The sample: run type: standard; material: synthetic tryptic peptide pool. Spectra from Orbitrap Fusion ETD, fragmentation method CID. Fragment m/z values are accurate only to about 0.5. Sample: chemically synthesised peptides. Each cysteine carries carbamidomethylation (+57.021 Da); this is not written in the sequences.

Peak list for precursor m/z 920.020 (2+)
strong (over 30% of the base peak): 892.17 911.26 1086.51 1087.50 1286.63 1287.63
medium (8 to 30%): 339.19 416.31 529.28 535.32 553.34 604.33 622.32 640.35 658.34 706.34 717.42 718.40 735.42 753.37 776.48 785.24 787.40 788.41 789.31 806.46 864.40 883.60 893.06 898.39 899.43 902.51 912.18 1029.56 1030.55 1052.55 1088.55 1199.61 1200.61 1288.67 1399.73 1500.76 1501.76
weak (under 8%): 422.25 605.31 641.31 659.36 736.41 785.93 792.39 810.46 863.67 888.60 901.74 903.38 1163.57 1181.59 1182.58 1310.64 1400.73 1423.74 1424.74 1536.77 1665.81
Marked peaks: 339.19 is b3, 416.31 is y3, 422.25 is b4-18, 529.28 is y4, 535.32 is b5-18, 553.34 is b5, 622.32 is b6-18, 640.35 is b6, 658.34 is y5, 659.36 is y5 M+1, 735.42 is b7-18, 753.37 is b7, 787.40 is y6, 788.41 is y6 M+1, 792.39 is b8-18, 810.46 is b8, 898.39 is y7-18, 911.26 is p-18^2, 1029.56 is y8, 1030.55 is y8 M+1, 1052.55 is b10, 1086.51 is y9, 1087.50 is y9 M+1, 1163.57 is b11-18, 1182.58 is y10-17, 1199.61 is y10, 1200.61 is y10 M+1, 1286.63 is y11, 1287.63 is y11 M+1, 1310.64 is b12, 1399.73 is y12, 1400.73 is y12 M+1, 1423.74 is b13, 1424.74 is b13 M+1, 1500.76 is y13, 1501.76 is y13 M+1, 1536.77 is b14
Top candidate: PLQTLSLGLEEELLQR
Reliability: probable, 90%
Modified residues: none
Monoisotopic mass: 1838.0149 Da
Explained intensity: 66%
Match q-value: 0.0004
Neutral mass: 1838.025 Da